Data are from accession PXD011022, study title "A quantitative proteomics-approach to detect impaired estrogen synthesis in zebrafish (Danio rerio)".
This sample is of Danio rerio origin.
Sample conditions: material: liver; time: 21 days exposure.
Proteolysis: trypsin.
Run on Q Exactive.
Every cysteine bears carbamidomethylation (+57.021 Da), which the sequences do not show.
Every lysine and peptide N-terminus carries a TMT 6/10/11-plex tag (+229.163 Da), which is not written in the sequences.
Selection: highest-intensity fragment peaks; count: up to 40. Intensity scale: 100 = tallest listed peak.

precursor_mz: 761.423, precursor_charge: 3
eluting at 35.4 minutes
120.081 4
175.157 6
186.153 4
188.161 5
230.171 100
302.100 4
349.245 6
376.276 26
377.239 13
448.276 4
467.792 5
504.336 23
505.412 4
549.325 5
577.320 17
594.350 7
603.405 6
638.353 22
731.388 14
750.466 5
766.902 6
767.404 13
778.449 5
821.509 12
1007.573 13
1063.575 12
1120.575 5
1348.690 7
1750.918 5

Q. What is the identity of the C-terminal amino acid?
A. Lysine, written K.

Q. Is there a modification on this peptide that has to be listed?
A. The answer is no.

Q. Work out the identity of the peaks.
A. 120.081 is imm. F, 230.171 is cleaved tag, 302.100 is internal EDG, 349.245 is a1, 376.276 is y1, 377.239 is b1, 448.276 is b2, 467.792 is b4++, 504.336 is y2, 549.325 is a3, 577.320 is b3, 603.405 is y3, 638.353 is b7++, 731.388 is b9++, 750.466 is y4, 766.902 is b10++, 821.509 is y5, 1007.573 is y7, 1348.690 is y10

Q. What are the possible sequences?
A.
  FAEKPEDGEAFVQK (confidence 99%)

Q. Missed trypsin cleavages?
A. No site was missed.

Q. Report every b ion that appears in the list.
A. b1, b2, b3, b4, b7, b9 and b10.

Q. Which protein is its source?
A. Hydroxyacyl-coenzyme A dehydrogenase, mitochondrial (hadh, Q6DI22), residues 77 to 90.

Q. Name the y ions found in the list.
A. y1, y2, y3, y4, y5, y7 and y10.